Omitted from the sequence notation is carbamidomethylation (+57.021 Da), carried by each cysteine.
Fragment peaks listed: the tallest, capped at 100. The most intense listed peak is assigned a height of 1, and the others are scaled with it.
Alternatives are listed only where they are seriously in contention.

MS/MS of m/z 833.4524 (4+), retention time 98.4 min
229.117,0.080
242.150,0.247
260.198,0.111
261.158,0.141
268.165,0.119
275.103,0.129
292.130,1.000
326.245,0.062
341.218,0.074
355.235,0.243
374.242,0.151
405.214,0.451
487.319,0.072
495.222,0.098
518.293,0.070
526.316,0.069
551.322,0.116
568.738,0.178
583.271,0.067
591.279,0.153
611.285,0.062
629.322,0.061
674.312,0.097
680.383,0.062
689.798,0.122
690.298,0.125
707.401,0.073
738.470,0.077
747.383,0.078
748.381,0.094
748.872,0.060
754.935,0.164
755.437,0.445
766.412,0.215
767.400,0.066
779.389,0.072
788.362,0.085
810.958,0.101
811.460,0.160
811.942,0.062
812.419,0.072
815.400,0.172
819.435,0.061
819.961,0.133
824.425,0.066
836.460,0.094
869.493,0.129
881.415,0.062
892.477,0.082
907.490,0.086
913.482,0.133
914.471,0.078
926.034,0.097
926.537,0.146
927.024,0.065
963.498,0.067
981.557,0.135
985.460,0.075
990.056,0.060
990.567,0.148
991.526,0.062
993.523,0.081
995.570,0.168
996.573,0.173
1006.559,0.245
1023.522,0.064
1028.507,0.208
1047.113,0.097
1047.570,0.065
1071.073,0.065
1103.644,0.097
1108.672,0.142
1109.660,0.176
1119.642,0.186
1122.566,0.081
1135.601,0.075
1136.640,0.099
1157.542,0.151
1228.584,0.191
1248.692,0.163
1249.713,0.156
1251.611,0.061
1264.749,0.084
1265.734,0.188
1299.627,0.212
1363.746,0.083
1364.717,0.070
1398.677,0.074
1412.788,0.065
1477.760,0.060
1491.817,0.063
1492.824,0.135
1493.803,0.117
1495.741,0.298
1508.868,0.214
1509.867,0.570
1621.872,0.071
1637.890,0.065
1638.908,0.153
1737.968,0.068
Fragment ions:
m/z 260.198: y2
m/z 551.322: y4
m/z 766.412: y6
m/z 913.482: y7
m/z 1028.507: y8
m/z 1157.542: y9
m/z 1228.584: y10
m/z 1299.627: y11
m/z 1398.677: y12
m/z 1495.741: y13
m/z 748.381: y13(2+)
m/z 326.245: b3
m/z 738.470: b7
m/z 1491.817: b14-18
Call: LVLPTTLLTAQENDVNLPVAAEDFSQYQLK, strong
Modified residues: none
Chemical formula: C150H240N36O49
Monoisotopic mass: 3329.7395 Da
Precursor error: +12.3 ppm
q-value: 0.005
Species: Homo sapiens
Neutral mass: 3329.780 Da
Stretches of unproven order: L1-L3, P4-L7, L8-L17, S25-Q26, Y27-Q28, L29-K30

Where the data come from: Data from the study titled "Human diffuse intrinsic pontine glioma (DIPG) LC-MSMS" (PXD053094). Sample species: Homo sapiens. Digested with trypsin. Instrument: Q Exactive HF, HCD.